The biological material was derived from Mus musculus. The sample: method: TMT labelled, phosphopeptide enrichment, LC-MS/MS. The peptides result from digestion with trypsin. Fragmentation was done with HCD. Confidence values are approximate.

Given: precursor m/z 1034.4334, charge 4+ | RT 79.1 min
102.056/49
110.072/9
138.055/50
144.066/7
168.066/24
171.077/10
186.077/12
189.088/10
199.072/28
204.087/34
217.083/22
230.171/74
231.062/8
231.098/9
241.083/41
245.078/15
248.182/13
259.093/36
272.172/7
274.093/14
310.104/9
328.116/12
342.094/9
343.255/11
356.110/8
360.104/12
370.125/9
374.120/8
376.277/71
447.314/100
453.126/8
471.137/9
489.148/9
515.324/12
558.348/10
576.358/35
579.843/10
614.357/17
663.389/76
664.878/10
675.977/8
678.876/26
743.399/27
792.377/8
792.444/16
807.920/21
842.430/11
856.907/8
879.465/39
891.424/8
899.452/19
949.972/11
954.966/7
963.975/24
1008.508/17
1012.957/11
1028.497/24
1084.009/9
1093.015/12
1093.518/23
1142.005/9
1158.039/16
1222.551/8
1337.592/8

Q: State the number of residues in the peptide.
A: It contains 28 residues.

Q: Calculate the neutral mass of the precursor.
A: The m/z less the proton mass (1.00728), all multiplied by 4, is 4133.704 Da.

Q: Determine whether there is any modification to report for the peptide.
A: Yes, report a TMT 6/10/11-plex tag on the N-terminus, a TMT 6/10/11-plex tag on K3, phosphorylation on S7, phosphorylation on S11 and a TMT 6/10/11-plex tag on K28.

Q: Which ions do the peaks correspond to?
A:
102.056,imm(E)
189.088,internal ES-CO
199.072,internal ES-H2O
217.083,internal ES
230.171,whole tag
231.062,internal DD
231.098,internal EE-CO
241.083,internal EE-H2O
245.078,internal ED
259.093,internal EE
342.094,internal EDD-H2O
343.255,b1
356.110,internal EED-H2O
360.104,internal EDD
374.120,internal EED
376.277,y1
447.314,y2
489.148,internal EEDD
515.324,b5++
558.348,y3-H2O
576.358,y3
579.843,b6++
614.357,b7-H3PO4++
663.389,y4
678.876,b8-H3PO4++
743.399,b9-H3PO4++
807.920,b10-H3PO4++
856.907,b10++
879.465,y6
891.424,b11-H3PO4++
1008.508,y7
1012.957,b13-H3PO4++
1142.005,b15-H3PO4++

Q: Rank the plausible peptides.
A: (tmt)-IAK(tmt)EEES(ph)EEES(ph)NEEEEEDDEEESESEAK(tmt) (confidence 99%)